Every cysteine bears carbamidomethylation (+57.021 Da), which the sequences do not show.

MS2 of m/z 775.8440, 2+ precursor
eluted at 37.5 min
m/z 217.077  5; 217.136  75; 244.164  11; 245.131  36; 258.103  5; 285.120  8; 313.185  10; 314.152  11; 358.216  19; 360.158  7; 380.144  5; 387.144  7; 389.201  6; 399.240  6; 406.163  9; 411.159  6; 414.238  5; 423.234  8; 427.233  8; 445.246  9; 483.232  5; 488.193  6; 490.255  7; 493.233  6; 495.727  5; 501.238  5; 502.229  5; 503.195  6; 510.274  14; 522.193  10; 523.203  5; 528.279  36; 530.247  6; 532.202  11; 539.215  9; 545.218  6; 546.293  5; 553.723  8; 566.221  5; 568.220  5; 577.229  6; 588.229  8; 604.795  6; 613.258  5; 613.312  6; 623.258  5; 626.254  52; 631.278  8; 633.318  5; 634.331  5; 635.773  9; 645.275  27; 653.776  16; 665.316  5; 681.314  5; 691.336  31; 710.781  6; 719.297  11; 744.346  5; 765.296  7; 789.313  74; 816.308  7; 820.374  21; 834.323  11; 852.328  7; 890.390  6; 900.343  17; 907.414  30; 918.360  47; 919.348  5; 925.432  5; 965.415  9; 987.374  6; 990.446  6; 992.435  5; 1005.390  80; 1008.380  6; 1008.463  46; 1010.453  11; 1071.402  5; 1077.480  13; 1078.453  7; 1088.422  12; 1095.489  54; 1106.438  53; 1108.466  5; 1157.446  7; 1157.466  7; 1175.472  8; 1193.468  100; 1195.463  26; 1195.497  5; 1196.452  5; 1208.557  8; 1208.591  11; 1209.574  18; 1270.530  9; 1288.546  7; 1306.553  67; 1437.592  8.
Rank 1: LMLSTSEYSQS[+79.9663]PK
Confidence: very strong
PTMs: phosphorylation on S11; Formula: C63H104N15O26PS; Monoisotopic mass: 1549.6735 Da; Bond coverage: 11 of 12; Protein match: TP53-binding protein 1 (TP53BP1, Q12888); Residues: 515-527
Marked peaks:
217.14 a2
244.16 y2
245.13 b2
313.19 y3-H3PO4
358.22 b3
380.14 internal-SEY
389.20 internal-LSTS
411.16 y3
427.23 b4-H2O
445.25 b4
503.20 y8++
522.19 y4-NH3
528.28 b5-H2O
539.22 y4
545.22 y9-NH3++
546.29 b5
553.72 y9++
588.23 y10-H2O++
604.80 y11-H3PO4++
626.25 y5
633.32 b6
645.28 y11-NH3++
653.78 y11++
691.34 y6-H3PO4
710.78 y12-NH3++
719.30 y12++
744.35 b7-H2O
789.31 y6
820.37 y7-H3PO4
900.34 y7-H2O
907.41 b8-H2O
918.36 y7
925.43 b8
987.37 y8-H2O
1005.39 y8
1008.46 y9-H3PO4
1088.42 y9-H2O
1095.49 y10-H3PO4
1106.44 y9
1175.47 y10-H2O
1193.47 y10
1208.59 y11-H3PO4
1288.55 y11-H2O
1306.55 y11
1437.59 y12

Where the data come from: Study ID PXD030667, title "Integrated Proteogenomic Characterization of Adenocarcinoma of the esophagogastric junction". Sampled organism(s): Homo sapiens. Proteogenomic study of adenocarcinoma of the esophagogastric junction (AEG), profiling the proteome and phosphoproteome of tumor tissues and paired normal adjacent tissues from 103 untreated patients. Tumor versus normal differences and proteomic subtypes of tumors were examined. Enzyme: trypsin. The measurements were made on autoflex.